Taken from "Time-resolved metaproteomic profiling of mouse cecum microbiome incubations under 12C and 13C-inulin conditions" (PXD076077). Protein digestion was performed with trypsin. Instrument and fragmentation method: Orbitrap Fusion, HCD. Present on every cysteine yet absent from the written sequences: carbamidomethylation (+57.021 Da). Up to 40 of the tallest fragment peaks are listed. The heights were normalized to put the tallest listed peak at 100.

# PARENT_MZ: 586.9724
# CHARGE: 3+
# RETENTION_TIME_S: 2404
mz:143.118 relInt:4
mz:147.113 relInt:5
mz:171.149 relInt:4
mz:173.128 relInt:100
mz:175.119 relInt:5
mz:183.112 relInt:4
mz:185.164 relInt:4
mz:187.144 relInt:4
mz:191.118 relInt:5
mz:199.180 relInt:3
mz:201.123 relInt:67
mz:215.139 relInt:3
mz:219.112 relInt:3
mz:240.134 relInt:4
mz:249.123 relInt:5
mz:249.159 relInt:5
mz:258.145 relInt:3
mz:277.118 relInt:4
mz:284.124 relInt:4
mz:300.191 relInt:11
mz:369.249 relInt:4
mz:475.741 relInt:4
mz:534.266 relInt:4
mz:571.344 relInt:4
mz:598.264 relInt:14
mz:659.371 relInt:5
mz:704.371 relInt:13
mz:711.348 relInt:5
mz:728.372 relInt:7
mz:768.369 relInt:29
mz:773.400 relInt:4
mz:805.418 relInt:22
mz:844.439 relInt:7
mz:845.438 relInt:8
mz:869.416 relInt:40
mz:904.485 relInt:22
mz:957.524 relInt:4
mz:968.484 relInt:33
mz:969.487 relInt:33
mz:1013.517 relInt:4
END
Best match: EGGFNKLPADAAEAIQK 90%
Modified residues: none | Molecular formula: C77H123N21O26 | Calculated mass: 1757.8948 Da | Error: +0.3 ppm | Matched intensity: 7% | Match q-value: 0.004 | Stretches of unproven order: E1-L7, P8-A9, D10-A11, A12-Q16
Labelled peaks:
mz,ion
147.11,y(1)
258.15,y(2)-NH3
659.37,y(6)
728.37,b(7)-H2O
845.44,y(8)
1013.52,y(10)